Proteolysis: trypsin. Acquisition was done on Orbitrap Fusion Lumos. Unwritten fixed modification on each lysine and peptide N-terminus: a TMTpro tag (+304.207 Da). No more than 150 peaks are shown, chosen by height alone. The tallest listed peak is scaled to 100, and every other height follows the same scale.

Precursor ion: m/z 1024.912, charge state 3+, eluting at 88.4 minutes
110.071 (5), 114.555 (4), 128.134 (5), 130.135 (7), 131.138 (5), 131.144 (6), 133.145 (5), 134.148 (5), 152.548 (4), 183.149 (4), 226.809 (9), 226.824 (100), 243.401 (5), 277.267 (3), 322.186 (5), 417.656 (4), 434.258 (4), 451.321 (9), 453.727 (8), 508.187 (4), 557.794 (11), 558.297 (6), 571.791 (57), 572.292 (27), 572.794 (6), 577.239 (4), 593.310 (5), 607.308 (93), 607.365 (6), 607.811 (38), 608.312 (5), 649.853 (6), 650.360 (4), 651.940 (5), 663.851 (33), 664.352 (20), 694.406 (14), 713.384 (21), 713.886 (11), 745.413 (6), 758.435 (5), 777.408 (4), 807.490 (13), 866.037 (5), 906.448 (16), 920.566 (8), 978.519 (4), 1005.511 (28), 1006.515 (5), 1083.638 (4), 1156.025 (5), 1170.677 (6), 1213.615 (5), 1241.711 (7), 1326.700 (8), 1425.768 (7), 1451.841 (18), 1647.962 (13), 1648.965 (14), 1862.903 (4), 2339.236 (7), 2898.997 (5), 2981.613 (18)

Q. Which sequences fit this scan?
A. ENTQEVHAIVPVPIASYLLNEK [0.99]

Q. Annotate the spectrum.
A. b8^2 = 607.308, b7^2 = 571.791, b8^2 13C = 607.811, b9^2 = 663.851, b6 = 1005.511, b7^2 13C = 572.292, b10^2 = 713.384, b9^2 13C = 664.352, y10 = 1451.841, b5 = 906.448, y3 = 694.406, y12 13C = 1648.965, y4 = 807.490, y12 = 1647.962, b10^2 13C = 713.886, y1 = 451.321, y5 = 920.566, b9 = 1326.700, tag reporter = 130.135, b10 = 1425.768, y8 = 1241.711, y7 = 1170.677, b7^2 13C2 = 572.794, tag reporter = 131.144, tag reporter = 133.145, tag reporter = 134.148, b8^2 13C2 = 608.312, tag reporter = 131.138, b8 = 1213.615, b6 13C = 1006.515, tag reporter = 128.134, imm. H = 110.071, internal-HAI = 322.186, b4 = 777.408, b1 = 434.258, y6 = 1083.638

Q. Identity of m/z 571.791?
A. The ion at m/z 571.791 is b7^2, corresponding to the first 7 residues (ENTQEVH), charge 2+.

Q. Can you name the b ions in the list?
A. b1, b4, b5, b6, b7, b8, b9 and b10.

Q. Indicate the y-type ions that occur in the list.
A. y1, y3, y4, y5, y6, y7, y8, y10 and y12.

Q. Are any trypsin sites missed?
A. No, none.